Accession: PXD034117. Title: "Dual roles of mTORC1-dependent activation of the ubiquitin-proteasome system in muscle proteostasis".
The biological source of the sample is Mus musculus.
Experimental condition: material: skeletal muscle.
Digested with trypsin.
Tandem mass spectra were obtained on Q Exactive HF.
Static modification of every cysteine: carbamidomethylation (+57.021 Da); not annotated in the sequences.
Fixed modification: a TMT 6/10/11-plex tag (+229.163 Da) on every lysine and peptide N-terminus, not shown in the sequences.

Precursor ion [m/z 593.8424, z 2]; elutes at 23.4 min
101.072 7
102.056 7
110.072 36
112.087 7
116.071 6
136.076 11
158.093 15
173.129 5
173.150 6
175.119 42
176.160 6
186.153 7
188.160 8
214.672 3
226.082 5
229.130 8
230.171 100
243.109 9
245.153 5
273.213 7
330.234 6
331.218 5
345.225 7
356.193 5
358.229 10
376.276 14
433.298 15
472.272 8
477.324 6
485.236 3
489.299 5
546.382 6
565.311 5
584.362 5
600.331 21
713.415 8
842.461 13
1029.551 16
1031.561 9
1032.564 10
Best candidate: QNQIEVAR [0.99]
Modified residues: only the fixed ones
Formula: C47[13C]4H88N15[15N]O16
Error: +2.8 ppm
Intensity explained: 56%
Bonds covered: 6 of 7
Protein: Ankyrin-1 (Ank1, Q02357)
Taxon: Mus musculus
Precursor neutral mass: 1185.670 Da
Stretches of unproven order: V6-A7
Annotated peaks: 101.072 immonium Q, 102.056 immonium E, 112.087 immonium R-NH3, 158.093 y1-NH3, 175.119 y1, 229.130 y2-NH3, 230.171 intact tag, 330.234 a1, 345.225 y3, 356.193 int NQI, 358.229 b1, 472.272 b2, 485.236 int NQIE, 600.331 b3, 713.415 b4, 842.461 b5